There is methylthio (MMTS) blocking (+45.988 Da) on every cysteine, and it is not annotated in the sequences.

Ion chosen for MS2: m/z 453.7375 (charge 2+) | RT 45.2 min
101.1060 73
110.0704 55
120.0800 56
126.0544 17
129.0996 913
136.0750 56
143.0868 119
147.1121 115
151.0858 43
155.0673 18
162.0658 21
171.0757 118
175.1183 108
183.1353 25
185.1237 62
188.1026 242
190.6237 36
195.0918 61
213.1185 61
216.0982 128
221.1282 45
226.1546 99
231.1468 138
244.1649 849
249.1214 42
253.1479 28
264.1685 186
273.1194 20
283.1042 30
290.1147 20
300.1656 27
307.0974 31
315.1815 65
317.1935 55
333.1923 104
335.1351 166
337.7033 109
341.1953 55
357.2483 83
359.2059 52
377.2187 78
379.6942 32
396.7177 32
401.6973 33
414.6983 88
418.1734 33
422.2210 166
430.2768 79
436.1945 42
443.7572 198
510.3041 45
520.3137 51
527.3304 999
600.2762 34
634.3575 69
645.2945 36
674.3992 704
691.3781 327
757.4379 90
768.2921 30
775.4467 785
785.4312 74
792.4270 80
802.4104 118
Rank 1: NTGNYLPK (99%)
PTMs: none
Molecular formula: C40H63N11O13
Error: -0.3 ppm
Bonds covered: 7 of 7
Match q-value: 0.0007
Protein: Venom allergen/ancylostoma secreted protein-like 1 isoform 4 (G4XWW6)
Observed mass: 905.460 Da
Residues whose order the peaks leave open: none
Peak labels: 147.1121 [y1]; 244.1649 [y2]; 357.2483 [y3]; 520.3137 [y4]; 634.3575 [y5]; 691.3781 [y6]; 792.4270 [y7]; 396.7177 [y7^2+]; 216.0982 [b2]; 273.1194 [b3]; 226.1546 [y2-H2O]; 645.2945 [b6-H2O]; 188.1026 [a2]; 335.1351 [int(GNY)]; 101.1060 [imm K]; 136.0750 [imm Y]
Probable co-eluting peptide: KTFPIAAR, charge 2, m/z 452.27; its peaks: 175.1183 [y1]; 317.1935 [y3]; 377.2187 [b3]; 430.2768 [y4]; 527.3304 [y5]; 674.3992 [y6]; 775.4467 [y7]

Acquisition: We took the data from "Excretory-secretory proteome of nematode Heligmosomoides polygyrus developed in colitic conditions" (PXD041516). The biological material was derived from Heligmosomoides polygyrus bakeri. Sample conditions: material: excretory-secretory products; time: L4 stage (6 days post infection). Protein cleavage by trypsin. Source instrument: LTQ Orbitrap Elite.